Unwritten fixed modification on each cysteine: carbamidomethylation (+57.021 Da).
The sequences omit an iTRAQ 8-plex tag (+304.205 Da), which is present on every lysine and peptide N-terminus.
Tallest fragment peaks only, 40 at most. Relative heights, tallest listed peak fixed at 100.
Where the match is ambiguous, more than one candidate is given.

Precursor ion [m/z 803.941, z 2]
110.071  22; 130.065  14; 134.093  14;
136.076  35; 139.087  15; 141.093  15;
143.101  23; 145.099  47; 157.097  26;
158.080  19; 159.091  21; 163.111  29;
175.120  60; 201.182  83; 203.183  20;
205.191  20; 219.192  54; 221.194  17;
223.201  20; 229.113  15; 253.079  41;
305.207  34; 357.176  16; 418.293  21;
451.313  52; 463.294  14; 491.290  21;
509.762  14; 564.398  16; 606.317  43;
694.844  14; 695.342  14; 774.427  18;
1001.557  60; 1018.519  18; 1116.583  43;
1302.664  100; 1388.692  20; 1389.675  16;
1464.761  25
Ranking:
* WDNLNAIVMAR 99%
Cleavages seen: 5 of 10; From protein: Dystonin (C7M84_001424, A0A423TTR8); Location: 1662-1672; Protein's organism: Penaeus vannamei; Order not shown by the fragments: N3-L4, N5-A6, I7-A10
Fragment matches:
| m/z | ion |
|---|---|
| 175.120 | y1 |
| 1001.557 | y9 |
| 606.317 | b2 |
| 1116.583 | y10 |
| 491.290 | b1 |
| 159.091 | imm W |
| 1018.519 | b6 |
| 774.427 | y7 |
| 463.294 | a1 |

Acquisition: The sample under study is from Penaeus vannamei. Recorded for this sample: material: hepatopancreas; treatment: white spot syndrome virus infection; time: 12 h post infection. The protease used was trypsin. The instrument was Q Exactive HF.